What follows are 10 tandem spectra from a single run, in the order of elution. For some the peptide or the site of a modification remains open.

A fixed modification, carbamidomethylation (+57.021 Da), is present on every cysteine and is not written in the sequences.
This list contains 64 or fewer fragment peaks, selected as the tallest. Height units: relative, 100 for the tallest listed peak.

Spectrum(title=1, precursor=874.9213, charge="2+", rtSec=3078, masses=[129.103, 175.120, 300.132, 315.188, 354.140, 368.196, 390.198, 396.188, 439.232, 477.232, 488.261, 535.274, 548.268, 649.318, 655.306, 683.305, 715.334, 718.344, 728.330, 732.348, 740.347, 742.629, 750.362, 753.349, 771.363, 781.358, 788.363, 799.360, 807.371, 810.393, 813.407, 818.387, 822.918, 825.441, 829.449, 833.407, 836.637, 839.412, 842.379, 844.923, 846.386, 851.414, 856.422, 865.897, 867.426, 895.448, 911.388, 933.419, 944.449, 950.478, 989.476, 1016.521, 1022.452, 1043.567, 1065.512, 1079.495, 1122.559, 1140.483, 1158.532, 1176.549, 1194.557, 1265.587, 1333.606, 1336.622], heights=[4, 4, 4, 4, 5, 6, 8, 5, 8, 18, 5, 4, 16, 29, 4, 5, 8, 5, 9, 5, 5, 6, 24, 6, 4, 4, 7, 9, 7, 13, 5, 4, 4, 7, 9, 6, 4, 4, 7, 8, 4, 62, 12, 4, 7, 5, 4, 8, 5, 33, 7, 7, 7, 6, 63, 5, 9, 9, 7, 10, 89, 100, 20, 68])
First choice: LGGGQAAEDVTTTASGEGK, near certain, 99%
Elemental formula: C70H117N21O31
Mass error: +3.2 ppm
Intensity explained: 66%
Cleavages seen: 12 of 18
Neutral mass: 1747.828 Da
Identified fragments:
m/z 129.103: y1-H2O
m/z 300.132: int(GGGQ)
m/z 390.198: y4
m/z 396.188: b5-NH3
m/z 477.232: y5
m/z 548.268: y6
m/z 649.318: y7
m/z 732.348: y8-H2O
m/z 750.362: y8
m/z 771.363: a9
m/z 781.358: b9-H2O
m/z 799.360: b9
m/z 818.387: y18++
m/z 833.407: y9-H2O
m/z 851.414: y9
m/z 950.478: y10
m/z 1065.512: y11
m/z 1176.549: y12-H2O
m/z 1194.557: y12
m/z 1265.587: y13
m/z 1336.622: y14

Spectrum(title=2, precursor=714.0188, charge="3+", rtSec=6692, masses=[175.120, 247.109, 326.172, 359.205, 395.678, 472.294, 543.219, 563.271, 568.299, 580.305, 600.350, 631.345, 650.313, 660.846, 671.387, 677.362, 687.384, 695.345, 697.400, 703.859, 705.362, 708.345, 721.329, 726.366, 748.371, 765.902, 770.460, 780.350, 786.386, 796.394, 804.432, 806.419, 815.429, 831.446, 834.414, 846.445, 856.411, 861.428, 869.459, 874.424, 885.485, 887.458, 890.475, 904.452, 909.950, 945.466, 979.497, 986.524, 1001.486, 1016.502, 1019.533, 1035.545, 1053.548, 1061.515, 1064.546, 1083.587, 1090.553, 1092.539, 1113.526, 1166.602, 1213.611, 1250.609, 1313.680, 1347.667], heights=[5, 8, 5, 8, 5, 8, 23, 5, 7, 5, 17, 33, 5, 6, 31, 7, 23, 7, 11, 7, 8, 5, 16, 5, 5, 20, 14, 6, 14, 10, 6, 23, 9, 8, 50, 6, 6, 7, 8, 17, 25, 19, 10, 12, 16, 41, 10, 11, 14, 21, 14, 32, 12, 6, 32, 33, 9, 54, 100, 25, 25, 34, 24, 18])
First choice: RQYDSALPFDDSIPSASAAK selected as M+1, very likely, 85%; alternatively another sequence or form, long shot, 15%
Elemental formula: C93H143N25O33
Intensity explained: 12%
Cleavages seen: 4 of 19
Neutral mass: 2139.035 Da (M+1 peak)
Identified fragments:
m/z 631.345: y7
m/z 721.329: b6
m/z 806.419: a7
m/z 834.414: b7
m/z 1061.515: y11

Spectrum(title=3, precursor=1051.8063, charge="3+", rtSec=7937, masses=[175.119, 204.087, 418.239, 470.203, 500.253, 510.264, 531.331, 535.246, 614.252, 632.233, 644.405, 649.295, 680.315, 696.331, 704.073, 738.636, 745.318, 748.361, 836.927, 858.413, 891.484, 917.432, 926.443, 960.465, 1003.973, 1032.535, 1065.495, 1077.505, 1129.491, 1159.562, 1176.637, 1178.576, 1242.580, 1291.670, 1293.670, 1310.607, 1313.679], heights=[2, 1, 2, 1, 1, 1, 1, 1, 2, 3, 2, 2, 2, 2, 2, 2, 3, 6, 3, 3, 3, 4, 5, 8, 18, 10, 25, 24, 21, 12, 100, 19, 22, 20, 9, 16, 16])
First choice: TASSGESDTYFSSCGTGGSHPNSSFLLTAAR selected as M+1, very likely, 90%
Elemental formula: C131H198N38O51S
Intensity explained: 51%
Cleavages seen: 11 of 30
Neutral mass: 3152.397 Da (M+1 peak)
Identified fragments:
m/z 175.119: y1
m/z 418.239: y4
m/z 531.331: y5
m/z 644.405: y6
m/z 836.927: y17++
m/z 960.465: y19++
m/z 1003.973: y20++
m/z 1077.505: y21++
m/z 1176.637: y11
m/z 1310.607: y25++
m/z 1313.679: y12

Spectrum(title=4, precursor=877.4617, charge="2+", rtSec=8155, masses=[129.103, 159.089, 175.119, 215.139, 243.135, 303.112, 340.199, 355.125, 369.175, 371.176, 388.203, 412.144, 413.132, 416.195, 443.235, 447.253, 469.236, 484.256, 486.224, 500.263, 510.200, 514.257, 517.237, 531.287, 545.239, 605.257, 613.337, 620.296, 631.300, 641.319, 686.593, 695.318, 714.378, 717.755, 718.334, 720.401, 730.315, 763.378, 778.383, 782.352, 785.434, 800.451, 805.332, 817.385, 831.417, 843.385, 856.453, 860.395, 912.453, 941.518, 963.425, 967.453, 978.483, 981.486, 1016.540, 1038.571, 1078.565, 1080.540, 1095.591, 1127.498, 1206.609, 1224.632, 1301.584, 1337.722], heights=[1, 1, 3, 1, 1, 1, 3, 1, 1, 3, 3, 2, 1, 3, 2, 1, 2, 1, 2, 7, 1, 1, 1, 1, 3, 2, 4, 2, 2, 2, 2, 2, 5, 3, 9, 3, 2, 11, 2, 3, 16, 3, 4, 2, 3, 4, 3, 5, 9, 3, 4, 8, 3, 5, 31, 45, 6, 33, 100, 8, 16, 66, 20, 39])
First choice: GGGMLLEGPGVATLGPGNR selected as M+1, near certain, 99%
Elemental formula: C74H125N23O24S
Intensity explained: 59%
Cleavages seen: 11 of 18
Neutral mass: 1752.909 Da (M+1 peak)
Identified fragments:
m/z 175.119: y1
m/z 215.139: int(TL)
m/z 243.135: int(LE)
m/z 303.112: b4
m/z 388.203: a5
m/z 416.195: b5
m/z 443.235: y4
m/z 500.263: y5
m/z 613.337: y6
m/z 785.434: y8
m/z 941.518: y10
m/z 1038.571: y11
m/z 1078.565: y12-NH3
m/z 1095.591: y12
m/z 1206.609: y13-H2O
m/z 1224.632: y13
m/z 1337.722: y14

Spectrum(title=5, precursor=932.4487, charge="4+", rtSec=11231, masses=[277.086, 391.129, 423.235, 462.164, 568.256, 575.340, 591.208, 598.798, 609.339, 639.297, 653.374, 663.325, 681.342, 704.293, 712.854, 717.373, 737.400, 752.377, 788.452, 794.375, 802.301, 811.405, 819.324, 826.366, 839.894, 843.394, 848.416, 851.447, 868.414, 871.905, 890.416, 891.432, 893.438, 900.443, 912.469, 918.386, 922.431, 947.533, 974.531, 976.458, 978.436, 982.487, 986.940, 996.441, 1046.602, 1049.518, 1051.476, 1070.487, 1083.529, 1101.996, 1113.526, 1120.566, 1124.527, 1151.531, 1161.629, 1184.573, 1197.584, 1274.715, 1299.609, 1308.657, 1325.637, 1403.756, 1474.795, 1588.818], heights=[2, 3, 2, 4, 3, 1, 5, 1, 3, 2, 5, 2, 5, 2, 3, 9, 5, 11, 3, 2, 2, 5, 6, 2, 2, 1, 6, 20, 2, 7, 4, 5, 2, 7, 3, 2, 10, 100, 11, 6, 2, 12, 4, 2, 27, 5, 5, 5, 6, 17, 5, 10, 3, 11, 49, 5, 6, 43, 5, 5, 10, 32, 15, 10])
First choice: AMLHDIAVMTGGQVVTEETGGSLEDAHQMPQM[Oxidation]LGR selected as M+1, very likely, 95%
Elemental formula: C154H253N45O54S4
Intensity explained: 33%
Cleavages seen: 21 of 34
Neutral mass: 3725.766 Da (M+1 peak)
Identified fragments:
m/z 568.256: b5
m/z 653.374: y6-CH4SO
m/z 663.325: b13++
m/z 681.342: b6
m/z 712.854: b14++
m/z 717.373: y6
m/z 752.377: b7
m/z 843.394: y15++
m/z 848.416: y7
m/z 851.447: b8
m/z 871.905: y16++
m/z 922.431: y17++
m/z 978.436: y18-NH3++
m/z 982.487: b9
m/z 986.940: y18++
m/z 1049.518: b21++
m/z 1051.476: y19++
m/z 1083.529: b10
m/z 1101.996: y20++
m/z 1113.526: y9
m/z 1120.566: y10-CH4SO
m/z 1151.531: y21++
m/z 1184.573: y10
m/z 1197.584: b12
m/z 1299.609: y11
m/z 1325.637: b13

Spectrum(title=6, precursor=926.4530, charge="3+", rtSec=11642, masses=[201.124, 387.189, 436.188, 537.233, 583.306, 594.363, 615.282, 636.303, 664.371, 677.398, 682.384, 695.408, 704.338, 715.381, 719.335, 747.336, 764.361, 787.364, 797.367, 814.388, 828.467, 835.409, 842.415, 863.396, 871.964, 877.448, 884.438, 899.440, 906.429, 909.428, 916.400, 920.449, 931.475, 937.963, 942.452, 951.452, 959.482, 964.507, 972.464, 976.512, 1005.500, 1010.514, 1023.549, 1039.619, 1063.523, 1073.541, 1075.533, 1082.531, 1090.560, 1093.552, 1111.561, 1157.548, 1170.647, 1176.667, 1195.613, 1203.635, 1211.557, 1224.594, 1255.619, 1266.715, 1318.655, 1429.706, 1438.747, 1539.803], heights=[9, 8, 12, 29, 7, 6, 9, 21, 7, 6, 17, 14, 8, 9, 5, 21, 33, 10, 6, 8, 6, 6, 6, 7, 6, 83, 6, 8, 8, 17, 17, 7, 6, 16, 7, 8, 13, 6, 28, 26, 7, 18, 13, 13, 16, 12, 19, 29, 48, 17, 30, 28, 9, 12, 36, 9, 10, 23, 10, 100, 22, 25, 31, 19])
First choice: EDTAPKPLSATMSEDLNVLQVTCEK selected as M+1, very likely, 90%
Elemental formula: C116H194N30O44S2
Intensity explained: 44%
Cleavages seen: 11 of 24
Neutral mass: 2776.337 Da (M+1 peak)
Identified fragments:
m/z 201.124: int(LS)
m/z 436.188: y3
m/z 537.233: y4
m/z 594.363: int(PKPLSA)
m/z 636.303: y5
m/z 747.336: y6-NH3
m/z 764.361: y6
m/z 787.364: b15++
m/z 835.409: b8-NH3
m/z 877.448: y7
m/z 920.449: parent-NH3+++
m/z 959.482: y8-NH3
m/z 976.512: y8
m/z 1010.514: b10
m/z 1073.541: y9-NH3
m/z 1090.560: y9
m/z 1093.552: b11-H2O
m/z 1111.561: b11
m/z 1203.635: y10
m/z 1224.594: b12-H2O
m/z 1318.655: y11
m/z 1429.706: y12-H2O

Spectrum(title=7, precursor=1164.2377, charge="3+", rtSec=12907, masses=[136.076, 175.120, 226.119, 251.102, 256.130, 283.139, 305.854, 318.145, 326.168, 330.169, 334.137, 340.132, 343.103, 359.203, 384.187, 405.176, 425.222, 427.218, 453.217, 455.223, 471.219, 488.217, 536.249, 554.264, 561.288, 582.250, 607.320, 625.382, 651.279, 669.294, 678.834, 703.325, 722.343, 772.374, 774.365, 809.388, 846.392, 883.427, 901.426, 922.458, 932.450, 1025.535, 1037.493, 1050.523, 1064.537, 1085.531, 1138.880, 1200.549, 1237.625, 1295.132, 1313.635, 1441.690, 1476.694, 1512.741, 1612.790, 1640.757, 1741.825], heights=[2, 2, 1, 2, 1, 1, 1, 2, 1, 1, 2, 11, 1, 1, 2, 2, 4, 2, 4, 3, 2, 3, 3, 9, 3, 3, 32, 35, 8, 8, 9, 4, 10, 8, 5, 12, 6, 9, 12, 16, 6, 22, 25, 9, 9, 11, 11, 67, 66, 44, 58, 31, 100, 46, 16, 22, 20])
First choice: EPMLTDLTPSAQAFSTTSVAGFPDAEAEPPQRK selected as M+1, very likely, 90%
Elemental formula: C152H237N39O53S
Intensity explained: 39%
Cleavages seen: 8 of 32
Neutral mass: 3489.691 Da (M+1 peak)
Identified fragments:
m/z 256.130: int(PSA)
m/z 340.132: b3-H2O
m/z 384.187: int(PSAQ)
m/z 427.218: int(DLTP)
m/z 453.217: b4-H2O
m/z 455.223: int(PSAQA)
m/z 471.219: b4
m/z 554.264: b5-H2O
m/z 625.382: y5
m/z 669.294: b6-H2O
m/z 883.427: b8-H2O
m/z 901.426: b8
m/z 1025.535: y9
m/z 1085.531: b10
m/z 1237.625: y11
m/z 1295.132: y25++
m/z 1441.690: y13
m/z 1512.741: y14

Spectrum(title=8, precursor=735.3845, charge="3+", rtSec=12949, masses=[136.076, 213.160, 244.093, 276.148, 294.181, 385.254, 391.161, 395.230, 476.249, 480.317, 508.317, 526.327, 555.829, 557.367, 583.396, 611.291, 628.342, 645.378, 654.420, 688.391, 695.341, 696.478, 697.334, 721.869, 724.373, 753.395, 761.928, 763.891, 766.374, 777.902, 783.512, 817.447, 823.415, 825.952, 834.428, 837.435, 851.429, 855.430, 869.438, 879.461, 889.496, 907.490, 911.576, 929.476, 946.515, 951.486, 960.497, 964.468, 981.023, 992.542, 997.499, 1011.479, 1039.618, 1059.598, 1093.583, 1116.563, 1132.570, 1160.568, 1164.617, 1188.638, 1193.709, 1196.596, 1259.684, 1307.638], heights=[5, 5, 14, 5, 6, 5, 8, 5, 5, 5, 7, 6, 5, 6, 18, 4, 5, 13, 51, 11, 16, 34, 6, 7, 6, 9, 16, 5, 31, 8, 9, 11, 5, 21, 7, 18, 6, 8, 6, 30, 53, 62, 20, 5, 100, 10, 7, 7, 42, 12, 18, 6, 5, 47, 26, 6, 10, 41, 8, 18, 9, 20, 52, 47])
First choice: DQFYQFLW[Dioxidation]RPHPPSLLK, long shot, 35%; alternatively another sequence or form, likely, 65%
Neutral mass: 2203.132 Da
Identified fragments:
m/z 136.076: immonium Y
m/z 244.093: b2
m/z 391.161: b3
m/z 395.230: int(PPSL)
m/z 557.367: y5
m/z 654.420: y6
m/z 688.391: y11++
m/z 761.928: y12++
m/z 817.447: y13-NH3++
m/z 825.952: y13++
m/z 907.490: y14++
m/z 964.468: b15-NH3++
m/z 981.023: y15++

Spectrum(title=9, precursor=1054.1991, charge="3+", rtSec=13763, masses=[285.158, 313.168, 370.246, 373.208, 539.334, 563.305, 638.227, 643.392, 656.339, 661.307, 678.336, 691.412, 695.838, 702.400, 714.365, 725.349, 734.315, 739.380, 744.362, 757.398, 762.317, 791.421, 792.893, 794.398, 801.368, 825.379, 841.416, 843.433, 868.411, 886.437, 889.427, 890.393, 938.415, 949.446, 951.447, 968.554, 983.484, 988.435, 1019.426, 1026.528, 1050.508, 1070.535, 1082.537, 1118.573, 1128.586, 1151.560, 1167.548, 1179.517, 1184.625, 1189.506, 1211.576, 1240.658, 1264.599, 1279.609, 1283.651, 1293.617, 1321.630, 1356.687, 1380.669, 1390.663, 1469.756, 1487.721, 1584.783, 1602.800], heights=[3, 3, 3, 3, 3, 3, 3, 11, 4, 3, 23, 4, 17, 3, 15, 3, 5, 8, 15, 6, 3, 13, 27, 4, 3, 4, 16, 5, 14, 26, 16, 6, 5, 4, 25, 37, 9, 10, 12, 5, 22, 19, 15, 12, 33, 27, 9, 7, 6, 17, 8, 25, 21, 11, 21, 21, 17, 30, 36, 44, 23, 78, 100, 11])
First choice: LGNLPPVSAGFTEPPPPPPPSEDAFLGQAMK selected as M+2, very likely, 90%
Elemental formula: C145H220N34O43S
Intensity explained: 36%
Cleavages seen: 8 of 30
Neutral mass: 3159.575 Da (M+2 peak)
Identified fragments:
m/z 285.158: b3
m/z 691.412: b7
m/z 695.838: y13++
m/z 744.362: y14++
m/z 792.893: y15++
m/z 841.416: y16++
m/z 1179.517: y11-NH3
m/z 1283.651: b13
m/z 1293.617: y12
m/z 1390.663: y13
m/z 1487.721: y14
m/z 1584.783: y15

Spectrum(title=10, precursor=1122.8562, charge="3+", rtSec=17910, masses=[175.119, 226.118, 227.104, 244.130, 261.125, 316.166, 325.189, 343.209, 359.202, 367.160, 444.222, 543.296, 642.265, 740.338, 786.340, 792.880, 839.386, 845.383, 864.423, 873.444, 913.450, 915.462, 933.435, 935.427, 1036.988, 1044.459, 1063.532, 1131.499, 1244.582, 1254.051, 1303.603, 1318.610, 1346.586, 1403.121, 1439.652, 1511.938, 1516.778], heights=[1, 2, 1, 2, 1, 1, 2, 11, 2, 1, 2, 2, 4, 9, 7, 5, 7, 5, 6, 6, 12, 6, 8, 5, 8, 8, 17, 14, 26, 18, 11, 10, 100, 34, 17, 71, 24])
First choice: GVSVFALGEGCTDEDRVTVESLMTAVGSCYR selected as M+1, very likely, 90%
Elemental formula: C140H225N39O51S3
Intensity explained: 41%
Cleavages seen: 8 of 30
Neutral mass: 3365.547 Da (M+1 peak)
Identified fragments:
m/z 175.119: y1
m/z 226.118: b3-H2O
m/z 244.130: b3
m/z 325.189: b4-H2O
m/z 543.296: b6-H2O
m/z 642.265: y5
m/z 1036.988: y18++
m/z 1044.459: y9
m/z 1244.582: y11
m/z 1346.586: y24++
m/z 1403.121: y25++

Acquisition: Species listed for the study: Homo sapiens and Toxoplasma gondii RH. Digestion enzyme: trypsin. Spectrometer: Q Exactive HF.